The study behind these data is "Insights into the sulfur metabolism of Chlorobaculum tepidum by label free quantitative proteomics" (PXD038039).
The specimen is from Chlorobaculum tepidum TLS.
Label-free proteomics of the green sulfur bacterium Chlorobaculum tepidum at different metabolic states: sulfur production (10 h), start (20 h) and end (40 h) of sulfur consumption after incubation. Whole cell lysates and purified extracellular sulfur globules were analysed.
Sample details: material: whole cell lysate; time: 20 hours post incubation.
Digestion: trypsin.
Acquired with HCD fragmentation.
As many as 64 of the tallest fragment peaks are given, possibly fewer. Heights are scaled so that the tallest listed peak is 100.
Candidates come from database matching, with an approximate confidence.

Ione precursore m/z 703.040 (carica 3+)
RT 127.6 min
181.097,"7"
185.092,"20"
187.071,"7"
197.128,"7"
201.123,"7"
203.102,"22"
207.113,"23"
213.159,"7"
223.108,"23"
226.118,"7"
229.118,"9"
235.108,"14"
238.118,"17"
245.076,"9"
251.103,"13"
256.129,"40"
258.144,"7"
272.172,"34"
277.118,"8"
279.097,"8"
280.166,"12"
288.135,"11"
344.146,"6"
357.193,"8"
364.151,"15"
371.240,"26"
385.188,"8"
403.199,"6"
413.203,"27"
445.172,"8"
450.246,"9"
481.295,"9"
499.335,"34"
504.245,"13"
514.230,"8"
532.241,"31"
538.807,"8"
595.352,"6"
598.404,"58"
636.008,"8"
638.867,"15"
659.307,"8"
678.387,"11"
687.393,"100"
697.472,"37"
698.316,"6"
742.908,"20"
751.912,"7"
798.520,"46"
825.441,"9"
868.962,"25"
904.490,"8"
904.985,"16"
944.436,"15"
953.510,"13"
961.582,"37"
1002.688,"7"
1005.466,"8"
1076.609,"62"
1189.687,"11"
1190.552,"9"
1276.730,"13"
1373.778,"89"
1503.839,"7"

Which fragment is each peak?
- 272.172: y2
- 371.240: y3
- 499.335: y4
- 598.404: y5
- 697.472: y6
- 798.520: y7
- 961.582: y8
- 481.295: y8 2+
- 1076.609: y9
- 538.807: y9 2+
- 1189.687: y10
- 595.352: y10 2+
- 1276.730: y11
- 638.867: y11 2+
- 1373.778: y12
- 687.393: y12 2+
- 751.912: y13 2+
- 825.441: y14 2+
- 868.962: y15 2+
- 904.490: y16 2+
- 203.102: b2
- 678.387: y12-H2O 2+
- 742.908: y13-H2O 2+
- 185.092: b2-H2O
- 197.128: int(VP)
- 201.123: int(SI)
- 207.113: int(SF-CO)
- 229.118: int(ID)
- 235.108: int(SF)
- 238.118: int(PAS-H2O)
- 251.103: int(DY-CO)
- 256.129: int(PAS)
- 277.118: int(FE)
- 279.097: int(DY)
- 364.151: int(SFE)
- 403.199: int(PASF)
- 413.203: int(PSID)
- 532.241: int(PASFE)
- 904.985: y16 2+ iso1

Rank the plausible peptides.
* TTPASFEPSIDYTVVKVPR, 99%

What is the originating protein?
Carbamoyl-phosphate synthase, medium subunit (carB1, Q8KBW0), residues 342 to 360.

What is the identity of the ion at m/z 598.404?
Peak at m/z 598.404, assigned y5: the last 5 residues (VKVPR), charge 1+.

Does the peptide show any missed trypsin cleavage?
1, namely after K16.